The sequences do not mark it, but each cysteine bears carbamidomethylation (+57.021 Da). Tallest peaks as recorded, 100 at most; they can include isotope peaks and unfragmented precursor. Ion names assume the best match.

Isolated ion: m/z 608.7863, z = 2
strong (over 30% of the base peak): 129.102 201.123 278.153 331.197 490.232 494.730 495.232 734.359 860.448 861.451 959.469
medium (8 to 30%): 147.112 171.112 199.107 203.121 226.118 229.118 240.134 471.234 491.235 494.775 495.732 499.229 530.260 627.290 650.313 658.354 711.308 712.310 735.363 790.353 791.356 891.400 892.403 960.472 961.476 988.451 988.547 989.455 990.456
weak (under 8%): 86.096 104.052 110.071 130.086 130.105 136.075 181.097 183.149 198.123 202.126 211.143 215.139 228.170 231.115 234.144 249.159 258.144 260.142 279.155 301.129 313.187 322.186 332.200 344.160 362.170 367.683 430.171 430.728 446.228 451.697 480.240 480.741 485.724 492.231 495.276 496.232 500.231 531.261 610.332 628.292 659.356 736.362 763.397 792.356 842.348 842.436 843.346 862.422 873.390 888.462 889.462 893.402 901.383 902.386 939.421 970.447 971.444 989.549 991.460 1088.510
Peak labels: 147.112 is y1; 278.153 is y2; 490.232 is y4; 627.290 is y5; 790.353 is y6; 891.400 is y7; 988.451 is y8; 494.730 is y8^2; 229.118 is b2; 939.421 is b8; 129.102 is y1-H2O; 130.086 is y1-NH3; 260.142 is y2-H2O; 873.390 is y7-H2O; 970.447 is y8-H2O; 485.724 is y8-H2O^2; 201.123 is a2; 344.160 is PTY-H2O internal; 362.170 is PTY internal; 499.229 is PTYH internal; 711.308 is PTYHPD internal; 86.096 is immonium L/I; 104.052 is immonium M; 110.071 is immonium H; 136.075 is immonium Y; 130.105 is y1-H2O 13C; 202.126 is a2 13C; 279.155 is y2 13C; 491.235 is y4 13C; 495.232 is y8^2 13C; 495.732 is y8^2 13C2; 496.232 is y8^2 13C3; 500.231 is PTYH internal 13C; 628.292 is y5 13C; 712.310 is PTYHPD internal 13C; 791.356 is y6 13C; 792.356 is y6 13C2; 892.403 is y7 13C; 893.402 is y7 13C2; 971.444 is y8-H2O 13C; 989.455 is y8 13C; 990.456 is y8 13C2; 991.460 is y8 13C3
Candidate: DLPTYHPDMK
Confidence in the match: 0.99
Molecular formula: C54H81N13O17S | Bonds covered: 7 of 9 | Neutral mass: 1215.558 Da | Residues the ladder does not order: D1-L2, P7-D8

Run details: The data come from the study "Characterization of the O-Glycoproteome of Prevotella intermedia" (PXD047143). Derived from Prevotella intermedia ATCC 25611 = DSM 20706. Recorded for this sample: strain: ATCC 25611. Protease used: trypsin. Run on Orbitrap Fusion Lumos.